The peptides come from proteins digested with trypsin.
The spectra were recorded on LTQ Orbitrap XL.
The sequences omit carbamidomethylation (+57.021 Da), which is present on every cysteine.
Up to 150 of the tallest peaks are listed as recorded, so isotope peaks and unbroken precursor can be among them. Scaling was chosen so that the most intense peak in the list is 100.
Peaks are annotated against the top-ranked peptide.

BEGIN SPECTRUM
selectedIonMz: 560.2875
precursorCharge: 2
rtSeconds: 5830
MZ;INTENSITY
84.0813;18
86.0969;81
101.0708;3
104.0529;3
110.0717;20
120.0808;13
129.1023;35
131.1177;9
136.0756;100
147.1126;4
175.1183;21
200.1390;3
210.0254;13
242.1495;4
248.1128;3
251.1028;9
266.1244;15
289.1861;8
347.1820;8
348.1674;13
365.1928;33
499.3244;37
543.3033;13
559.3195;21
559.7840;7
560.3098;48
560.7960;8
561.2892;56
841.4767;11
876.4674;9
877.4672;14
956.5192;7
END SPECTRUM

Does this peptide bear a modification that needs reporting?
No modification to report.

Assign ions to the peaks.
imm. K-17: 84.0813
imm. L/I: 86.0969
y1-18: 129.1023
imm. Y: 136.0756
y1: 147.1126
y2-18: 200.1390
a2: 251.1028
y3: 289.1861
y5: 499.3244
y8: 841.4767

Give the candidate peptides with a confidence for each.
YDDNLPIAAK [secure, 99%]

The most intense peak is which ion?
That peak, m/z 136.0756, is imm. Y: the immonium ion of tyrosine.

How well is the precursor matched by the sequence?
Against the calculated m/z of 560.2877, the error is -0.3 ppm.

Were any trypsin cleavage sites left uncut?
There are none.